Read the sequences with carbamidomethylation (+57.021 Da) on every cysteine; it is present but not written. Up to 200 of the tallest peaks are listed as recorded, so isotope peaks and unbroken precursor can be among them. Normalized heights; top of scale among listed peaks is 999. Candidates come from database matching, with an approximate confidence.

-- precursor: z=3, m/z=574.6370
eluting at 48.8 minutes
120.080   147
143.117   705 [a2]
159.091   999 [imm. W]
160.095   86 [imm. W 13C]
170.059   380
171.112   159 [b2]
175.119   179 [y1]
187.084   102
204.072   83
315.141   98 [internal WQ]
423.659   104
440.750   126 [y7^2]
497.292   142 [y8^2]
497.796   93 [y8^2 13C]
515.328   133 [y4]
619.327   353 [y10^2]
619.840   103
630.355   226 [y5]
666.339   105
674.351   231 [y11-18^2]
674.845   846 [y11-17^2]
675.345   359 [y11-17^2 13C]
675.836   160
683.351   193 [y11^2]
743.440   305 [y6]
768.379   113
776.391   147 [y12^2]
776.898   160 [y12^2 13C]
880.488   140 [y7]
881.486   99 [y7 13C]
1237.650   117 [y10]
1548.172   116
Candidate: GLWQEDLHLDNLLR
How sure: 99%
Modifications: none
Chemical formula: C77H120N22O23
Calculated monoisotopic mass: 1720.8897 Da
Matched intensity: 81%
Bonds covered: 9 of 13
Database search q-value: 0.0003
Neutral mass: 1720.889 Da

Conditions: Protein digestion was performed with trypsin. The spectra come from Orbitrap Exploris 480, and fragmentation was by HCD.